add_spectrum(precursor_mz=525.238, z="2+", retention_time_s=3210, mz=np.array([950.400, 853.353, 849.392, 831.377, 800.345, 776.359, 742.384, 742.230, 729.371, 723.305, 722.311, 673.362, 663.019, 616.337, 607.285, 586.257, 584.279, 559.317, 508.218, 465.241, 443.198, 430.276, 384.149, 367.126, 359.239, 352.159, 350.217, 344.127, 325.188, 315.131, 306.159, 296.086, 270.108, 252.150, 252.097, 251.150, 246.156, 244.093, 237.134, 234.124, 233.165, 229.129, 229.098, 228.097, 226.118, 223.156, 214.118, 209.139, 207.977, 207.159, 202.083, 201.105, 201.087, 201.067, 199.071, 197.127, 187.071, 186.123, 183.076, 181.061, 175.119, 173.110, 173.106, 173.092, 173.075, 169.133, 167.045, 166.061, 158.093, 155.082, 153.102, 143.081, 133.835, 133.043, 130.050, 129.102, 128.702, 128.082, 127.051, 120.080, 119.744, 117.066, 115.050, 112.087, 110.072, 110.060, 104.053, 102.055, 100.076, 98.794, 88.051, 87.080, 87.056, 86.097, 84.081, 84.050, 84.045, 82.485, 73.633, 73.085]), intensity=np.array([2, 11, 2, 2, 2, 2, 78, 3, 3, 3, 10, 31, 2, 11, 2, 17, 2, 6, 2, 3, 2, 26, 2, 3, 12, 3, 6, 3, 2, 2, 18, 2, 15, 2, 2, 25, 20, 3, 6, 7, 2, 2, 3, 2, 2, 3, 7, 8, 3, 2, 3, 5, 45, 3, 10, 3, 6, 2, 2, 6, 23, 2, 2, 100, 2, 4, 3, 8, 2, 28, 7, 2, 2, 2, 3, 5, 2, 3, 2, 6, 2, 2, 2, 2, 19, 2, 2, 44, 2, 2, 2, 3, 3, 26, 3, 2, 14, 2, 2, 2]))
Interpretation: VPMDVSDMR - 90%
Calculated monoisotopic mass: 1048.4682 Da | Protein match: Adrenodoxin-like (LOC100221672, A0A674HBA4) | Taxon: Taeniopygia guttata | Precursor neutral mass: 1048.461 Da | Order not fixed by the main ion series: S6-D7
Labelled peaks: y1 at 175.119, y2 at 306.159, y7 at 853.353, y6 at 722.311, a2 at 169.133, b2 at 197.127, y1-NH3 at 158.093, y5 at 607.285, imm. R-NH3 at 112.087, y4 at 508.218, y8 at 950.400, b4 at 443.198, imm. M at 104.053

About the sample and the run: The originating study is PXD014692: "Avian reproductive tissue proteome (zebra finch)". Taxonomy: Taeniopygia guttata. The sample: run type: fraction series; extract: RIPA buffer protein extract, SDS-PAGE in-gel tryptic digest. Protease used: trypsin. Mass spectrometer Q Exactive, fragmentation HCD.